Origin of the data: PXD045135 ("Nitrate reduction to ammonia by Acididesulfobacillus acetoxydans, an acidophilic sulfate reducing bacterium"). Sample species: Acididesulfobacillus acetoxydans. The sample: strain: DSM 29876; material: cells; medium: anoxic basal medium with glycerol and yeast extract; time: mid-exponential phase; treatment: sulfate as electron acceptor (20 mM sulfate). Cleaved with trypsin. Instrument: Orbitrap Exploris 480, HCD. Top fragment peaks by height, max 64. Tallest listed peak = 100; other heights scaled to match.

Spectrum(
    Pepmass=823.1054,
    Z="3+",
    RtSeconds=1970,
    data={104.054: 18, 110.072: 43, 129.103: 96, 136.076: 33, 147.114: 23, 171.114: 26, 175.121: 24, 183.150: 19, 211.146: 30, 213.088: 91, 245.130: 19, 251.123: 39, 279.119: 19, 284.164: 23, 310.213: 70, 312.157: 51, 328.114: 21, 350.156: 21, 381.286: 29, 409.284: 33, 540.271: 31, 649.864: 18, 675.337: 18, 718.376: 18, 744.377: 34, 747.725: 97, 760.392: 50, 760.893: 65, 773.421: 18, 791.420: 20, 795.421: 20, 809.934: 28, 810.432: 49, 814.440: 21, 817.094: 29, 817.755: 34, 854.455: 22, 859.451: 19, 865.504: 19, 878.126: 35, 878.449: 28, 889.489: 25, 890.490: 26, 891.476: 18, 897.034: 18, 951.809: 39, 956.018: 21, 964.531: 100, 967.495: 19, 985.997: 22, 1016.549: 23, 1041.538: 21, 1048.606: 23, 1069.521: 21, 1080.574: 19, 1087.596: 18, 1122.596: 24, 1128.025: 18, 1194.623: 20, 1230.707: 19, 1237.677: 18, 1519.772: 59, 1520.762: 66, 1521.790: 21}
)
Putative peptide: LDPDVPLVVPEVNPEDIRWHK [high, 90%]
Modifications: none; Theoretical neutral mass: 2466.2907 Da; Mass error: +1.5 ppm; Explained intensity: 41%; Bonds covered: 8 of 20; From protein: Aspartate-semialdehyde dehydrogenase (asd, A0A8S0WH87); Location: 98-118; Organism: Acididesulfobacillus acetoxydans; Observed mass: 2466.294 Da
Interpreted peaks: H immonium = 110.072 | y1-H2O = 129.103 | y1 = 147.114 | int(VPL) = 310.213 | int(PDV) = 312.157 | int(DPD) = 328.114 | int(VPLV) = 409.284 | b5 = 540.271 | y12++ = 760.392 | y12++ M+1 = 760.893 | y13++ = 809.934 | y13++ M+1 = 810.432 | precursor-H2O+++ = 817.094 | y6 = 854.455 | y14++ = 859.451 | y16-NH3++ = 956.018 | y16++ = 964.531 | y8 = 1080.574 | y9 = 1194.623 | y12 = 1519.772